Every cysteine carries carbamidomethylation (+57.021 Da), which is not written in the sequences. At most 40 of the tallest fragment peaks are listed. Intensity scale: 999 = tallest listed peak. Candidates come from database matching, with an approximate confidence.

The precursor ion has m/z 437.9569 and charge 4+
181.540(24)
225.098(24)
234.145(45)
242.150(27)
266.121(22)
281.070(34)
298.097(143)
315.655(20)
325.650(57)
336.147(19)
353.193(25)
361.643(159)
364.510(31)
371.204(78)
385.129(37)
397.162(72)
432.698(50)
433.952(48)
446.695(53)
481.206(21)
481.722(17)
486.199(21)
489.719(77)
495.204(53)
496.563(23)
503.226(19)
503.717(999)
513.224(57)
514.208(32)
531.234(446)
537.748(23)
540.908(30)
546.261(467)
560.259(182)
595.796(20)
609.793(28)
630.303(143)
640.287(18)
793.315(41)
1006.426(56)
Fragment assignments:
531.234,y4+
630.303,y5+
371.204,y3+
397.162,int. VCH
513.224,y4-H2O+
1006.426,b9+
234.145,y2+
793.315,b7+
385.129,int. CHS
514.208,y4-NH3+
242.150,b2+
353.193,y3-H2O+
266.121,y4++
315.655,y5++
503.226,y13+++
Peptide matches:
1. LQAQQDAVNIVCHSK with a calcium ion in place of two protons (+37.947 Da) (unlocalised) | 0.90
From protein: 26S proteasome non-ATPase regulatory subunit 4 (PSMD4, P55036)
Protein positions: 26-40

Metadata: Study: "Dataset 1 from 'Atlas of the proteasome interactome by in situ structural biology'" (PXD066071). Taxon: Homo sapiens. Proteolysis was carried out with trypsin. Instrument used: Orbitrap Eclipse.